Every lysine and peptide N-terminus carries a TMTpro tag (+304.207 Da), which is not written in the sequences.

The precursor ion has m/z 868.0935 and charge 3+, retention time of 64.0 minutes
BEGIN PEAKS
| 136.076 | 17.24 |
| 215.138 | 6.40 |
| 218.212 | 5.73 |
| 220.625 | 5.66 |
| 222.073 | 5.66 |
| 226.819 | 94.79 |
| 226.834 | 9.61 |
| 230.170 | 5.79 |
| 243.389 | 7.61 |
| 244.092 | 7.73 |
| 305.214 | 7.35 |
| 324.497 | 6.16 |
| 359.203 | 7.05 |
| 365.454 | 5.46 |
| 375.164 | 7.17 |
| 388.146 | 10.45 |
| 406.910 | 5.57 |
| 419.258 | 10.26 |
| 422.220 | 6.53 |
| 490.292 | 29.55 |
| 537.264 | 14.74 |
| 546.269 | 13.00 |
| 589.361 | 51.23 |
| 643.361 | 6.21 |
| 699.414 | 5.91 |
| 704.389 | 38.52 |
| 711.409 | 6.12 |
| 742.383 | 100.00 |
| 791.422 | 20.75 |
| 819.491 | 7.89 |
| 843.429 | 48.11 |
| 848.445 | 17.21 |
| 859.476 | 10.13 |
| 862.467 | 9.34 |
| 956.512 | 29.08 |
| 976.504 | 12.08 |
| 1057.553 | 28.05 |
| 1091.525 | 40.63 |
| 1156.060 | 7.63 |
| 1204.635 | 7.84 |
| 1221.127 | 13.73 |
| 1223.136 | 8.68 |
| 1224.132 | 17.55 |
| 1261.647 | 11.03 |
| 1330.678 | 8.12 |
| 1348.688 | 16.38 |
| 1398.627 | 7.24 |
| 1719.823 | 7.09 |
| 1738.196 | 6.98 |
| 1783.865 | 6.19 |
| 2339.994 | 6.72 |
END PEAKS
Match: NAVDSGQDYSGFTLTPSAQSPR (prob. 0.99)
Chemical formula: C105[13C]7H173N29[15N]2O40
Calculated mass: 2601.2632 Da
Error: -1.7 ppm
Termini: one end was not made by the enzyme
Order taken from the database: P16-Q19, S20-R22
Assignments: 742.38 [y7+], 589.36 [b3+], 843.43 [y8+], 1091.53 [b8+], 704.39 [b4+], 490.29 [b2+], 956.51 [y9+], 1057.55 [y10+], 791.42 [b5+], 136.08 [imm Y], 848.45 [b6+], 1348.69 [y13+], 976.50 [b7+], 1261.65 [y12+], 388.15 [internal-DSGQ], 419.26 [b1+], 1330.68 [y13-H2O+], 1204.64 [y11+], 244.09 [internal-QD], 305.21 [cleaved tag], 1398.63 [b11+], 359.20 [y3+], 422.22 [y8++], 215.14 [internal-TL]

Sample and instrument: Protease used: trypsin. Measurements were performed with Orbitrap Fusion Lumos as the instrument.